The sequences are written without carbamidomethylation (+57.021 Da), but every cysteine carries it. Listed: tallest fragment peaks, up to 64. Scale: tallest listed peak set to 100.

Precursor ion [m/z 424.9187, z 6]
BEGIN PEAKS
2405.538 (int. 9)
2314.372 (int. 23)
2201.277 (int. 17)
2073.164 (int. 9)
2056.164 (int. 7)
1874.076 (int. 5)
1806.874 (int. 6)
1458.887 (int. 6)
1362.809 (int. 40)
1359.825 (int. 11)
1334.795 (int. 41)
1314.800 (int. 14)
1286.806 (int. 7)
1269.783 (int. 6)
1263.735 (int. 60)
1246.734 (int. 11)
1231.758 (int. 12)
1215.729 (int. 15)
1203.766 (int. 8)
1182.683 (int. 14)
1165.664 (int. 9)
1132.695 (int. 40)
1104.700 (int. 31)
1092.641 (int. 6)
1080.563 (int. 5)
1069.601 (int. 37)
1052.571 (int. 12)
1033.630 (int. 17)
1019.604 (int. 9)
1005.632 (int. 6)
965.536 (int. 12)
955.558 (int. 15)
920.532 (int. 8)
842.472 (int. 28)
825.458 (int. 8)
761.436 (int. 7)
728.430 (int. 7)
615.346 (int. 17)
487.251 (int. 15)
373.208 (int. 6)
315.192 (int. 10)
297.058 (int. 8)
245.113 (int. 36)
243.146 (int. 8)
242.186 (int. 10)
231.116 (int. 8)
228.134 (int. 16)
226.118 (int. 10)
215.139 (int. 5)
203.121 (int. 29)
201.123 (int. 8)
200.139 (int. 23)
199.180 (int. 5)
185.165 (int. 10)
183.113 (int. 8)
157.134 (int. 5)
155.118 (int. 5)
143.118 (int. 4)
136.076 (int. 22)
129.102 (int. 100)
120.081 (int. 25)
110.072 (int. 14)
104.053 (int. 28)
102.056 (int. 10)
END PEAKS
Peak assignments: y2 +PE (245.113) | y3 +K (373.208) | y4 +N (487.251) | y5 +K (615.346) | y6 +L (728.430) | y7 +N (842.472) | y8 +I (955.558) | y9 +N (1069.601) | y10 +I (1182.683) | y19 (2201.277) | y20 +L (2314.372) | b2 +MV (231.116) | b11 (1263.735) | b12 +V (1362.809) | y9-NH3 (1052.571) | y10-NH3 (1165.664) | y18-NH3 (2056.164) | y19-NH3(2+) (1092.641) | a2 (203.121) | KA internal (200.139) | IN internal (228.134) | LK internal (242.186) | KN internal (243.146) | immonium E (102.056) | immonium M (104.053) | immonium H (110.072)
Top candidate: MVLKAKGIRHEVININLKNKPE 99%
Mods: none
Elemental formula: C113H198N34O30S
Calculated monoisotopic mass: 2543.4734 Da
Precursor mass error: -1.9 ppm
Explained intensity: 48%
Bonds covered: 12 of 21
Protein match: Glutathione S-transferase omega-1 (Gsto1, O09131)
Stretches of unproven order: M1-V2, K4-E11, P21-E22

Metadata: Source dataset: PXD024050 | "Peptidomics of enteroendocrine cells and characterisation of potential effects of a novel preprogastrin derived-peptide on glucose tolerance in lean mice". Sample species: Mus musculus. A protease was not used on the sample before the peptides were measured. Mass spectrometer used: Q Exactive.